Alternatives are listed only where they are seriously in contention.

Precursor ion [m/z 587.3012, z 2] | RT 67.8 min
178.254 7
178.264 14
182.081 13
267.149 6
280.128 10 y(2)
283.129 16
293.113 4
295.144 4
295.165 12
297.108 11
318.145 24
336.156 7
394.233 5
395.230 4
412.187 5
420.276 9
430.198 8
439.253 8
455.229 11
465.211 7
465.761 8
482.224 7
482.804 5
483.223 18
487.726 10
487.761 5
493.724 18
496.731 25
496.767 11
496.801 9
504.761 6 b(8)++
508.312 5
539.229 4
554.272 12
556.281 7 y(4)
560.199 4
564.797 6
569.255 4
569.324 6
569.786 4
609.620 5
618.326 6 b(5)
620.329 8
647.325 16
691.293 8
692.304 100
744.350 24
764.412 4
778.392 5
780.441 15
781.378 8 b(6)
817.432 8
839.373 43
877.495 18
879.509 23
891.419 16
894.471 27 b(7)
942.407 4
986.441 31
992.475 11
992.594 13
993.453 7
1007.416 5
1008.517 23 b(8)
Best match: KVFDQYLNF
Probability correct: 55%
Competing matches: FGSVQVYLNF, 20%; HFPATPLLDY, 10%; something unlisted, 15%
More than one peptide fits the precursor and some of the fragments.

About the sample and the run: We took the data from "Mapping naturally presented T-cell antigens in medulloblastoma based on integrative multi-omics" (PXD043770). The origin of the sample is Homo sapiens. These are peptides measured without any protease digest. MS/MS on Orbitrap Fusion Lumos, fragmentation by CID.